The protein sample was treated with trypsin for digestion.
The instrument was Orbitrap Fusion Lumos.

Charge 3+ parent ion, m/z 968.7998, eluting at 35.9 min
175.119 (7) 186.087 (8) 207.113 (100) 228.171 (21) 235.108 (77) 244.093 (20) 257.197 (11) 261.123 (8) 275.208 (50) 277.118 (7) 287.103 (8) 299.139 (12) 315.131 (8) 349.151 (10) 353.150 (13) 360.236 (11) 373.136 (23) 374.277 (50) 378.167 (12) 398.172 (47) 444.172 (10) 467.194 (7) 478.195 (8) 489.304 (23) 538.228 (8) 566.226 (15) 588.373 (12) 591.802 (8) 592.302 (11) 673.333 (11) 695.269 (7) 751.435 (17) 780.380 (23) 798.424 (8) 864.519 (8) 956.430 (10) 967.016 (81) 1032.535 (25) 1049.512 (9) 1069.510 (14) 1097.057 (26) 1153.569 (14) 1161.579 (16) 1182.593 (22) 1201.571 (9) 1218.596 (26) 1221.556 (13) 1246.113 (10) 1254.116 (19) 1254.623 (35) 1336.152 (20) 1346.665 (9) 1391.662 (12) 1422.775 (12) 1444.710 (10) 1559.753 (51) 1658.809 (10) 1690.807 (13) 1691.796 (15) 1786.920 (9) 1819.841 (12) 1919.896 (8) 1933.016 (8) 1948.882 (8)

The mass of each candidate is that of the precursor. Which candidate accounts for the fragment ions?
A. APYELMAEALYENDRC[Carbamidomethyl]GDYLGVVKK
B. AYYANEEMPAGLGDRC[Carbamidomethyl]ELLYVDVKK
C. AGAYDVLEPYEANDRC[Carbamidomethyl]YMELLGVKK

Result: B, AYYANEEMPAGLGDRC[Carbamidomethyl]ELLYVDVKK.

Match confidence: firm
Labelled peaks: 186.087: internal-AN | 207.113: a2 | 228.171: internal-VK | 235.108: b2 | 244.093: internal-NE | 257.197: y2-H2O | 275.208: y2 | 315.131: internal-ANE | 349.151: internal-YAN | 373.136: internal-NEE | 374.277: y3 | 378.167: internal-YVD | 398.172: b3 | 444.172: internal-ANEE | 478.195: internal-YANE | 489.304: y4 | 566.226: b5-NH3 | 588.373: y5 | 695.269: b6-NH3 | 751.435: y6 | 864.519: y7 | 967.016: y17^2 | 1032.535: y18^2 | 1097.057: y19^2 | 1161.579: y20^2 | 1218.596: y21^2 | 1254.116: y22^2 | 1254.623: y22^2 13C | 1422.775: y11 | 1933.016: y17